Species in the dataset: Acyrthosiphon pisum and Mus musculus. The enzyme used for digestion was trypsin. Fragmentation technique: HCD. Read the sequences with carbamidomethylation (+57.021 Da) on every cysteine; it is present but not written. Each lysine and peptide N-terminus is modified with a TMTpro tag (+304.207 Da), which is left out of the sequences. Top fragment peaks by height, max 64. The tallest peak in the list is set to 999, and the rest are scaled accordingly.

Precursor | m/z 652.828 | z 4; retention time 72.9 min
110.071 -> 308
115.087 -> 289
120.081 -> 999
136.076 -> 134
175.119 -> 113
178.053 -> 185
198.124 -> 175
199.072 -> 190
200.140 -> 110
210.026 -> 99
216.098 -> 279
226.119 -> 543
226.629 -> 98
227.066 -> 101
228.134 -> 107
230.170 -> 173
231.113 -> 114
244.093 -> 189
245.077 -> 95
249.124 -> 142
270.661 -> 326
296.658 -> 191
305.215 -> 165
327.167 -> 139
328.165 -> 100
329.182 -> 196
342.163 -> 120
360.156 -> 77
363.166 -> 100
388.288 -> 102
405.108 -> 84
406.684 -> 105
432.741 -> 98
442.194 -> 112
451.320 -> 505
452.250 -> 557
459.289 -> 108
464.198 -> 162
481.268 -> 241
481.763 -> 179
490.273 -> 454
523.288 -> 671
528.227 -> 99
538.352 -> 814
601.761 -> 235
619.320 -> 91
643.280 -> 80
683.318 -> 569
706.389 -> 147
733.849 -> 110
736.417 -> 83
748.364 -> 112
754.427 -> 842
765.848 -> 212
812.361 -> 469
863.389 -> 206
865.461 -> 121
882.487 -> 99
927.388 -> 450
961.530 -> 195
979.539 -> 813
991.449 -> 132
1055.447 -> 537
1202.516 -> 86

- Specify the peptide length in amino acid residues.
  The peptide has 17 residues.

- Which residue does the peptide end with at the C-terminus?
  Lysine, symbol K.

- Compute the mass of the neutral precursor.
  Taking the proton mass 1.00728 off the m/z and then multiplying by 4 gives 2607.283 Da.

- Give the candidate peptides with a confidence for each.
  M[+15.9949]ACEDQFTNLVPQTDSK
How sure: 0.99

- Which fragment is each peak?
  120.081: immonium F, 198.124: int. PQ-CO, 200.140: int. NL-CO, 216.098: int. TN, 226.119: int. PQ, 227.066: int. ED-H2O, 228.134: int. NL, 231.113: int. FT-H2O, 244.093: int. DQ, 245.077: int. ED, 249.124: int. FT, 305.215: intact tag, 327.167: int. PQT, 329.182: int. TNL, 363.166: int. FTN, 405.108: int. CED, 432.741: y5-H2O^2+, 442.194: int. PQTD, 451.320: y1, 452.250: b1, 459.289: b2-CH4SO, 481.268: y6-H2O^2+, 481.763: y6-NH3^2+, 490.273: y6^2+, 523.288: b2, 538.352: y2, 619.320: b3-CH4SO, 683.318: b3, 736.417: y4-H2O, 748.364: b4-CH4SO, 754.427: y4, 812.361: b4, 863.389: b5-CH4SO, 865.461: y5-NH3, 882.487: y5, 927.388: b5, 961.530: y6-H2O, 979.539: y6, 991.449: b6-CH4SO, 1055.447: b6, 1202.516: b7

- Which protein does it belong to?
  Aldehyde oxidase 3 (Aox3, G3X982, Mus musculus), residues 1309 to 1325.

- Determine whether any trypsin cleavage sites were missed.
  Zero missed sites.